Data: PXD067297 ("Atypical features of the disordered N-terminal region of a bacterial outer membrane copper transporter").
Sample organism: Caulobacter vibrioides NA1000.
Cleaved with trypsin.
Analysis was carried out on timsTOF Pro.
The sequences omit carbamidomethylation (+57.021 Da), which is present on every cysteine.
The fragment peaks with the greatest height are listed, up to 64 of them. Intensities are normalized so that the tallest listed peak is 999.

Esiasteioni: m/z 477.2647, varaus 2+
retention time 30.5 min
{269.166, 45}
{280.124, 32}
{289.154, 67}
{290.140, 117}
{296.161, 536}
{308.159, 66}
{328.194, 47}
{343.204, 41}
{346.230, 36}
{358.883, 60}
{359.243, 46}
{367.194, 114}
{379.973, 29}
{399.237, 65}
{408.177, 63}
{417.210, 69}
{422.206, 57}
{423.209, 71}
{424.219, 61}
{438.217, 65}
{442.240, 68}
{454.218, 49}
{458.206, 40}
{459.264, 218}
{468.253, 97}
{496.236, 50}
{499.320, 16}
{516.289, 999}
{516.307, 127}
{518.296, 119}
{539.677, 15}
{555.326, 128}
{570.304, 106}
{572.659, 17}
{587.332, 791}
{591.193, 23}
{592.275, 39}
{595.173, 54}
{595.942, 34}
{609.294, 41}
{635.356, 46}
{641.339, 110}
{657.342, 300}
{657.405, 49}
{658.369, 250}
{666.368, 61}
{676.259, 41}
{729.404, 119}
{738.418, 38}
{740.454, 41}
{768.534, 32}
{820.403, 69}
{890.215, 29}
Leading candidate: [-17.0265]-QLAAAGNIGR (99%)
Formula: C40H68N14O13 | Calculated mass: 952.5090 Da | Precursor error: +6.1 ppm | Explained intensity: 60% | Protein match: Valine--tRNA ligase (valS, Q9A8N3) | Stretches of unproven order: Q1-L2, I8-R10
Peak identities: 516.289 y5+, 587.332 y6+, 296.161 b3+, 658.369 y7+, 459.264 y4+, 729.404 y8+, 367.194 b4+, 641.339 y7-NH3+, 570.304 y6-NH3+, 468.253 p-H2O++, 442.240 y4-NH3+, 328.194 y3-NH3+, 609.294 b7+, 592.275 b7-NH3+